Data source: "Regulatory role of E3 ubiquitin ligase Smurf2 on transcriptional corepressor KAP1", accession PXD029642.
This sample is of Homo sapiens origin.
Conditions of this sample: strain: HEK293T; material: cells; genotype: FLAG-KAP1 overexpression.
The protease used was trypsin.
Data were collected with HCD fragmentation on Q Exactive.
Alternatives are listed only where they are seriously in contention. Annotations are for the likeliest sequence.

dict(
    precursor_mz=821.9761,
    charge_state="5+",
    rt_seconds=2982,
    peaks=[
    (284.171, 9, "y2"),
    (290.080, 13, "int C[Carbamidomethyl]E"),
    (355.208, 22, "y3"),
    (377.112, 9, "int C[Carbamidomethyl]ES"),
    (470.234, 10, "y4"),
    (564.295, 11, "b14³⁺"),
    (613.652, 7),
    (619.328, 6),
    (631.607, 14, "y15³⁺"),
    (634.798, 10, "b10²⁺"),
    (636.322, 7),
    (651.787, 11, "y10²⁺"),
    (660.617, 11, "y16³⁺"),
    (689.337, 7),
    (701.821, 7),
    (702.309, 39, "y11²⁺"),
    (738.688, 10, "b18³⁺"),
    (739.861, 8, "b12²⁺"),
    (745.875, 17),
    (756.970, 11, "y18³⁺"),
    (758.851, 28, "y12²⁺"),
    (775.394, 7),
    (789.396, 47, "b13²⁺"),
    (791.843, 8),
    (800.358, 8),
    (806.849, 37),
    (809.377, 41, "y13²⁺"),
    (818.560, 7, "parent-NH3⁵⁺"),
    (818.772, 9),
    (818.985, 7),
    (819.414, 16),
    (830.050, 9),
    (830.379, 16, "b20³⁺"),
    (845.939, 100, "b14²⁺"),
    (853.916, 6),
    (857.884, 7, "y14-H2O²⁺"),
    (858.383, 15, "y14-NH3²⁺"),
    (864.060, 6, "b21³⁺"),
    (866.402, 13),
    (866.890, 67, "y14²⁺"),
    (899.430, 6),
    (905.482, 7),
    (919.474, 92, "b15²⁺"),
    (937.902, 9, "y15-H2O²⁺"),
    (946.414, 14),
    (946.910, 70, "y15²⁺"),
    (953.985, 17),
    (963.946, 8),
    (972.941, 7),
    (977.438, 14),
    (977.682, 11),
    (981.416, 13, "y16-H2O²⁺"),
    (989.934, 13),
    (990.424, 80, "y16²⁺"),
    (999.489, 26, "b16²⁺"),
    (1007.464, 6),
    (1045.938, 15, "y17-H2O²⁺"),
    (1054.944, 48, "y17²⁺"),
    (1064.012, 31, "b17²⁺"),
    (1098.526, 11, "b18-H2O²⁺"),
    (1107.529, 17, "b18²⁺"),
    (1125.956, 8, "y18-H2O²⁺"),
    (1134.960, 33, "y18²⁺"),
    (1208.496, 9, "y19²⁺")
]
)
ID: TVYC[Carbamidomethyl]NVHKHEPLVLFC[Carbamidomethyl]ESC[Carbamidomethyl]DTLTC[Carbamidomethyl]RDC[Carbamidomethyl]QLN[Deamidated]AHK (highly likely)
Chemical formula: C172H269N51O56S5; Calculated mass: 4104.8373 Da; Mass error: +1.7 ppm; Matched intensity: 78%; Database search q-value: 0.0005; Source protein: Transcription intermediary factor 1-beta (TRIM28, Q13263); Protein positions: 206-238; Taxon: Homo sapiens; Precursor neutral mass: 4104.844 Da; Stretches of unproven order: T1-E10, P11-L12, C24-L29, H32-K33